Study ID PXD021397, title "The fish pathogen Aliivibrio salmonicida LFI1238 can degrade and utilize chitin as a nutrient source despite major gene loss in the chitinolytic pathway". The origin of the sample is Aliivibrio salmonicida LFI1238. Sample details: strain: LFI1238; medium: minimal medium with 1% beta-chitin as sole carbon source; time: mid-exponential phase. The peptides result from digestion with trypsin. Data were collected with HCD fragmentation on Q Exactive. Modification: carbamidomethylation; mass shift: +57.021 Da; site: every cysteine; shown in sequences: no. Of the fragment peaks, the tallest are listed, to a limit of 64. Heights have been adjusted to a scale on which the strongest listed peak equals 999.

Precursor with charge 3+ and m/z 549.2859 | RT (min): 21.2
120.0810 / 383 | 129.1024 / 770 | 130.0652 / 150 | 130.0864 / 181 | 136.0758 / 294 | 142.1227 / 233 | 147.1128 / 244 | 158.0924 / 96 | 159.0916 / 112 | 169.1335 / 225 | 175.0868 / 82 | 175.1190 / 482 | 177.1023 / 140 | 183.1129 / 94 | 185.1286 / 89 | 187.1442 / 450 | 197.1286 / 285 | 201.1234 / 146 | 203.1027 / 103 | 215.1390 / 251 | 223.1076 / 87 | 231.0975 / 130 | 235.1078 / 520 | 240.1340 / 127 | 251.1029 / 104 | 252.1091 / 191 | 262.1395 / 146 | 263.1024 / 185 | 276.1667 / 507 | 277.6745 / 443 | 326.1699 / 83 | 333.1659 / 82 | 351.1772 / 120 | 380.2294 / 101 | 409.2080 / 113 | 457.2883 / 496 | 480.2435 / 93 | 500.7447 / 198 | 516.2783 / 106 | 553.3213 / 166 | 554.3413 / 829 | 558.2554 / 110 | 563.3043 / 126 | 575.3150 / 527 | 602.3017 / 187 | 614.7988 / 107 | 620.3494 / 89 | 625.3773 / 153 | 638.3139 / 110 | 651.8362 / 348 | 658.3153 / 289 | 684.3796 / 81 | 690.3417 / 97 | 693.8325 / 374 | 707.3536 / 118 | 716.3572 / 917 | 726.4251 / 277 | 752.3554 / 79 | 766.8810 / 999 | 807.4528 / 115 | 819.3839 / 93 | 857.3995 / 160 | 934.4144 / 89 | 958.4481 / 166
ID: ITEVLRDEN[Deamidated]GIETR [99%]
Mods: deamidation on N9; Backbone bonds with an ion: 10 of 13; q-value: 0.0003; Protein match: DNA-directed RNA polymerase subunit beta' (rpoC, B6ENR2); Protein positions: 552-565; Neutral mass: 1644.836 Da
Ions assigned: 158.0924 y1-NH3; 175.1190 y1; 187.1442 a2; 197.1286 b2-H2O; 215.1390 b2; 276.1667 y2; 326.1699 b3-H2O; 575.3150 y5; 602.3017 y10++; 651.8362 y11++; 690.3417 y6; 707.3536 y12-H2O++; 716.3572 y12++; 766.8810 y13++; 819.3839 y7; 934.4144 y8